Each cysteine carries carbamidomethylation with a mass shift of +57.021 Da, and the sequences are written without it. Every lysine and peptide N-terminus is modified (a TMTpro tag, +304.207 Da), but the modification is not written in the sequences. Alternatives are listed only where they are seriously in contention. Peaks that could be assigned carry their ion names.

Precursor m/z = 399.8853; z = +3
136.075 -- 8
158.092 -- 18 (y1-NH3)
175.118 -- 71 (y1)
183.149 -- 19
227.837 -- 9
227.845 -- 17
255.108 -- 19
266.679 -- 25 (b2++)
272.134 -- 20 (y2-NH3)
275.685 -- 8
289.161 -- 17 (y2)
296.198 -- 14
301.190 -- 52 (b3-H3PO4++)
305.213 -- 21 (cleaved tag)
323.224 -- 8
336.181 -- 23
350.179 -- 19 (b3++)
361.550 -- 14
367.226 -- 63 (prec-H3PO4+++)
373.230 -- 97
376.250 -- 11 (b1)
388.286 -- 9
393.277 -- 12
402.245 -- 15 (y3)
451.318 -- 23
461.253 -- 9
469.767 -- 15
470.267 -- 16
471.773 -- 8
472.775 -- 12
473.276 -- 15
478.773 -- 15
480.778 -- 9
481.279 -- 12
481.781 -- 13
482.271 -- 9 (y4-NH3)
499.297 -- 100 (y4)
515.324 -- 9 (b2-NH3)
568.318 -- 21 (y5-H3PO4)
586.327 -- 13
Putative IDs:
- ARS[Phospho]PINR 0.99
Modifications: phosphorylation on S3
Molecular formula: C41[13C]7H86N15[15N]2O16P
Explained intensity: 53%
Bonds covered: 6 of 6
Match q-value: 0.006
Protein match: Denticleless protein homolog (DTL, Q9NZJ0)
Location: 476-482
Measured neutral mass: 1196.634 Da

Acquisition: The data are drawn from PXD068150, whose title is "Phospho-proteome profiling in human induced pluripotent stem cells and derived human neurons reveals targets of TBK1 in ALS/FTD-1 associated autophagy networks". Sample: Homo sapiens. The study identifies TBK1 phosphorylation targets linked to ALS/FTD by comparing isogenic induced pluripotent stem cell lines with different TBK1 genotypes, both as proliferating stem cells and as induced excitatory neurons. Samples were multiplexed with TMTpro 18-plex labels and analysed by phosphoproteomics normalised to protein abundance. Sample details: method: TMTpro 18-plex, Orbitrap HCD MS2. The protease here was trypsin. The spectra were recorded with HCD fragmentation.